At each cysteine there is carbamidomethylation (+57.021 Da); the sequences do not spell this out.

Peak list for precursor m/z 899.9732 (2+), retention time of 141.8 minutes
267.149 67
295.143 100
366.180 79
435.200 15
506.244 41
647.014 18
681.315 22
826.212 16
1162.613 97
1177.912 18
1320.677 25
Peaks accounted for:
681.315	y6
1162.613	y11
1320.677	y13
295.143	b2
366.180	b3
267.149	a2
Suggested sequence: FFAISAPLATVFDNTGK
Match confidence: 90%
Chemical formula: C85H127N19O24
Precursor mass error: +1.0 ppm
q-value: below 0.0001
Source protein: Calreticulin (Q9STD3)
Species: Chlamydomonas reinhardtii
Neutral mass: 1797.932 Da
Residues whose order the peaks leave open: S5-A6, P7-V11, F12-K17

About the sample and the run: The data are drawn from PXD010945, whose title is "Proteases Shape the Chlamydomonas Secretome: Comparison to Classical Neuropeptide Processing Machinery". The biological source of the sample is Chlamydomonas reinhardtii. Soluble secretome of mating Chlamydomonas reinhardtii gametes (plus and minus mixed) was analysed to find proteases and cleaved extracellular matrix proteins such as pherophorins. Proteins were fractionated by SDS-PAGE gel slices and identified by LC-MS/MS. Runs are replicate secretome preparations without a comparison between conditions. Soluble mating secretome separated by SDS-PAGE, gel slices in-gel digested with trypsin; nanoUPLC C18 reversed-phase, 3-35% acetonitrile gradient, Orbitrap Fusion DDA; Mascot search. Recorded for this sample: material: soluble secretome of mating gametes; extract: SDS-PAGE gel slice, tryptic digest. The peptides come from proteins digested with trypsin. Recorded on Orbitrap Fusion.